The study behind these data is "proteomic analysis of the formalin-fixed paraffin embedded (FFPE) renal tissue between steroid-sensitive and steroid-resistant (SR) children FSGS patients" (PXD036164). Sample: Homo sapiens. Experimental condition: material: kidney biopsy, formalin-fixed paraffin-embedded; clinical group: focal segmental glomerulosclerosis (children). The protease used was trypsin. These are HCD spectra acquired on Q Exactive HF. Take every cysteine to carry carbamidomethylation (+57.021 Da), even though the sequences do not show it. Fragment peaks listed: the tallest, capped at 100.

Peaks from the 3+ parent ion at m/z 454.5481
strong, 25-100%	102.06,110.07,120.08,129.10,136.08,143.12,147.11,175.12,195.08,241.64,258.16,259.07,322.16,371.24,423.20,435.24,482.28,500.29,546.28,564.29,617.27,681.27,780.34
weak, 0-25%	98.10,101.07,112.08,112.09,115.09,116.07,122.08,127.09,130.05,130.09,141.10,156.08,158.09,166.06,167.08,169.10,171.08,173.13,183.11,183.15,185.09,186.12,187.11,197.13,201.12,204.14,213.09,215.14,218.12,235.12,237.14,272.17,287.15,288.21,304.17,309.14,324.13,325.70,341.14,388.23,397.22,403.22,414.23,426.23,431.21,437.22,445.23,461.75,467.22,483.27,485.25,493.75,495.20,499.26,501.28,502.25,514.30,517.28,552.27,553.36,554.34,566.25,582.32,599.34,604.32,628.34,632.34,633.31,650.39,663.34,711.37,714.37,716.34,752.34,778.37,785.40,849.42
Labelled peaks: {"y(1)": 175.12, "y(2)": 322.16, "y(3)": 435.24, "y(3)(2+)": 218.12, "y(4)": 564.29, "y(5)": 663.34, "y(6)": 778.37, "y(7)": 849.42, "y(1)-17": 158.09, "y(2)-64": 258.16, "y(3)-64": 371.24, "y(3)-64(2+)": 186.12, "y(4)-64": 500.29, "y(4)-18": 546.28, "b(2)-64": 213.09, "b(2)-18": 259.07, "b(4)-18": 495.20, "b(6)-18": 681.27, "b(6)-18(2+)": 341.14, "b(7)-18": 780.34, "a(1)": 102.06, "HAD internal": 324.13, "VHAD internal": 423.20, "imm. H": 110.07}
Assignment: EM[+15.9949]VHADVELM[+15.9949]R
Est. probability: 0.99
Modifications: oxidation on M2 and oxidation on M10 | Calculated mass: 1360.6115 Da | Precursor mass error: +8.0 ppm | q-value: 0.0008 | Species: Homo sapiens | Order not shown by the fragments: E1-H4